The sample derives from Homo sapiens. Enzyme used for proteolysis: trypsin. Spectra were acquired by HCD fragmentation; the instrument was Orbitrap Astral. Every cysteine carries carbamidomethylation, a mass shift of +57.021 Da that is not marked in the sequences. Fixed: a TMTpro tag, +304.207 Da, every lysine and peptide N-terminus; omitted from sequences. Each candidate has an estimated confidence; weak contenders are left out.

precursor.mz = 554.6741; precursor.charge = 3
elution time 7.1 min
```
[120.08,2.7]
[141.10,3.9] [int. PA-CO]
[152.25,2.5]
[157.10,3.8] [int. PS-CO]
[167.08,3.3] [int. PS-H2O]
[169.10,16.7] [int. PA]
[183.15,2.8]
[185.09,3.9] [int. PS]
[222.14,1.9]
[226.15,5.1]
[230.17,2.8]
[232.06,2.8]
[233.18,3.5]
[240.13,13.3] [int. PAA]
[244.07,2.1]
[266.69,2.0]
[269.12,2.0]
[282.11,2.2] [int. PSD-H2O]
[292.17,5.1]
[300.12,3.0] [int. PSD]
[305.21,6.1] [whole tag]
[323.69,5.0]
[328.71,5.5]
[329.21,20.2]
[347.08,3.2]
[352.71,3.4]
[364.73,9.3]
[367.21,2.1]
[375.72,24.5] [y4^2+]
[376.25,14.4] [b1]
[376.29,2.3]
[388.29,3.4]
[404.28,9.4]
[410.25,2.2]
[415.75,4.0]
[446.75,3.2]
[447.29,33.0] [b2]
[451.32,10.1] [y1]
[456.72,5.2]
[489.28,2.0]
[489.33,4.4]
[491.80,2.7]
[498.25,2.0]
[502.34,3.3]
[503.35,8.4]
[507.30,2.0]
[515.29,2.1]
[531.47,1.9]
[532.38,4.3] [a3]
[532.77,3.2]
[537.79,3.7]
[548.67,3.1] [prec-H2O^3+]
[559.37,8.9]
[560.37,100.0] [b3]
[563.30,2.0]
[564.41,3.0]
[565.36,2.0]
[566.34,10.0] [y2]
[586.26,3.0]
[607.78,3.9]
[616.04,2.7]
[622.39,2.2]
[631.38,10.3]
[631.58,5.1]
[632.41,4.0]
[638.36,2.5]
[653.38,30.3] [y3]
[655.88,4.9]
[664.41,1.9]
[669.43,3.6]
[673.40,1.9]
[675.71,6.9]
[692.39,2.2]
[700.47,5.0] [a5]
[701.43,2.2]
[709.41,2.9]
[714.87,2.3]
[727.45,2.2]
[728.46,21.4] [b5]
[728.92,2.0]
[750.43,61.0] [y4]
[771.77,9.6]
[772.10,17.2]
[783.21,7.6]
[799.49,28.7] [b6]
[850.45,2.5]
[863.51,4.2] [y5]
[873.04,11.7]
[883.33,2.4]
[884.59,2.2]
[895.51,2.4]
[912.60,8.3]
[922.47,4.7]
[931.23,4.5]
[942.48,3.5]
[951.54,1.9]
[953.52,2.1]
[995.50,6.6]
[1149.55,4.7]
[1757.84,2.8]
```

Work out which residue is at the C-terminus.
Residue: lysine (K).

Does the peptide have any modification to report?
The answer is no.

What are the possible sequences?
AAIPAALPSDK
How sure: almost certain, 99%
Not ruled out: none

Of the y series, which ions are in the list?
y1, y2, y3, y4 and y5.

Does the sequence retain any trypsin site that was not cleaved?
Missed sites: 0.

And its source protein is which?
Sterol 26-hydroxylase, mitochondrial (CYP27A1, Q02318), residues 29 to 39.